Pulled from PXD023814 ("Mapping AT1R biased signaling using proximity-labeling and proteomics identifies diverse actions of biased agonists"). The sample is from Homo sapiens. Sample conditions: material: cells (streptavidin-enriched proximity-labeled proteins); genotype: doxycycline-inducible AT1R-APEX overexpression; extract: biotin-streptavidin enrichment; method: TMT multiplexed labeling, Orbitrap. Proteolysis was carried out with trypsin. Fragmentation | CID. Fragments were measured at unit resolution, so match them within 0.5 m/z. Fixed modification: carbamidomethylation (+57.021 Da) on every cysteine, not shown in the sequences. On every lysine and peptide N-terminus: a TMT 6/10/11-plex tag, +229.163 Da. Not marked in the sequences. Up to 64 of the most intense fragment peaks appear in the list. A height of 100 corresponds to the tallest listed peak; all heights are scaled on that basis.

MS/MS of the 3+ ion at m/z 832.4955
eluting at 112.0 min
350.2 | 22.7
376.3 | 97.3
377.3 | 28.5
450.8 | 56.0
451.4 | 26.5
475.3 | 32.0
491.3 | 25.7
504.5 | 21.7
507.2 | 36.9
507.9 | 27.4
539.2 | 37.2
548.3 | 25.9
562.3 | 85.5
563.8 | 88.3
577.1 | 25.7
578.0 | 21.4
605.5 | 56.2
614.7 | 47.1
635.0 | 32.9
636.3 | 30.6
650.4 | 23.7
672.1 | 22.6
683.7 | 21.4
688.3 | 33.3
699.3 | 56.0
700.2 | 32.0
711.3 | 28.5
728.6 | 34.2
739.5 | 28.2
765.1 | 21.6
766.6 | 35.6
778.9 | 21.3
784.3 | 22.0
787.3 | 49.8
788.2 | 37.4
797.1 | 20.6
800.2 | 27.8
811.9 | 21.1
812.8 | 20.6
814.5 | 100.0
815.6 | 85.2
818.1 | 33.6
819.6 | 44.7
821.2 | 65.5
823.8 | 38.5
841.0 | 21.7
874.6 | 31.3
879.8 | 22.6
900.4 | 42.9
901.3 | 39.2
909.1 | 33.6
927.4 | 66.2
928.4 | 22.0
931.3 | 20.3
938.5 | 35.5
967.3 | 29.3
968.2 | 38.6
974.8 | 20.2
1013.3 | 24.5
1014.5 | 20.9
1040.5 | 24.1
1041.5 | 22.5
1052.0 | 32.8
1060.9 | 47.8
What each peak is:
mz,ion
376.3,y1 +K
475.3,y2 +V
562.3,y3 +S
699.3,y4 +H
350.2,y4^2
814.5,y5 +D
927.4,y6 +I
1040.5,y7 +I
635.0,y9^2 +DL
688.3,b4
787.3,b5 +V
900.4,b6 +I
672.1,b10^2
728.6,b11^2 +L
605.5,b9-H2O^2
377.3,y1 isotope
700.2,y4 isotope
928.4,y6 isotope
Candidate: CNIAVILLTDLIIDHSVK [secure]
Modifications: only the fixed ones; Molecular formula: C107[13C]8H197N25[15N]2O31S; Precursor mass error: +1.9 ppm; Intensity explained: 36%; Protein: Protein furry homolog-like (FRYL, O94915); Protein positions: 1596-1613; Organism: Homo sapiens; Residues the ladder does not order: C1-A4, L7-T9